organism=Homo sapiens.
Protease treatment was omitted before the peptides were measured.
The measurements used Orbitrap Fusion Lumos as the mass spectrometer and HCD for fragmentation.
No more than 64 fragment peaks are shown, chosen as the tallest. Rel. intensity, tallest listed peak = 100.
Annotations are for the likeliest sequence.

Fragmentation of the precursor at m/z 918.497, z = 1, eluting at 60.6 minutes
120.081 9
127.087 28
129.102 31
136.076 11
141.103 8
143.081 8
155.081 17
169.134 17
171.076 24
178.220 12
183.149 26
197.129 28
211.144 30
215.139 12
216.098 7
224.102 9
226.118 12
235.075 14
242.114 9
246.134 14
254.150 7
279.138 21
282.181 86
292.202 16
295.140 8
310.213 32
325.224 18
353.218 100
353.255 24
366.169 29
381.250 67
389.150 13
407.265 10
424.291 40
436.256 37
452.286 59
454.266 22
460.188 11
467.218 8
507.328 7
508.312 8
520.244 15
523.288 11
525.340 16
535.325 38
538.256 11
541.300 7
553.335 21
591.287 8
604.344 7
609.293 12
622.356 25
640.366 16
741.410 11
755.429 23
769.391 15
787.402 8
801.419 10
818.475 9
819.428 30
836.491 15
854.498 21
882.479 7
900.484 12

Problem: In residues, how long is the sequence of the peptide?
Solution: Peptide length = 9 residues.

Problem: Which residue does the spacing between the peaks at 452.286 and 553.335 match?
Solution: They sit 101.049 apart, and that matches threonine (T) (residue mass 101.048).

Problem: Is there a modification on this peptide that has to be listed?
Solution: Yes. Reportable: oxidation on M8.

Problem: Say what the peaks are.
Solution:
353.218	internal PLAA
282.181	internal PLA
381.250	b4
452.286	b5
424.291	a5
535.325	b6-H2O
310.213	b3
819.428	y8
366.169	y3
197.129	b2
622.356	b7-H2O
353.255	a4
755.429	y8-CH4SO
454.266	internal PLAAT
553.335	b6
854.498	p-CH4SO
279.138	y2
169.134	a2
640.366	b7
525.340	a6
769.391	b8-H2O
520.244	y5-H2O
215.139	y2-CH4SO
900.484	p-H2O
609.293	y6
538.256	y5
801.419	y8-H2O
787.402	b8
467.218	y4
591.287	y6-H2O
541.300	internal PLAATS

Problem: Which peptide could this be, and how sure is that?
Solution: VPLAATSM(ox)L (prob. 99%)

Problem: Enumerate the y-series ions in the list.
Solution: y2, y3, y4, y5, y6 and y8.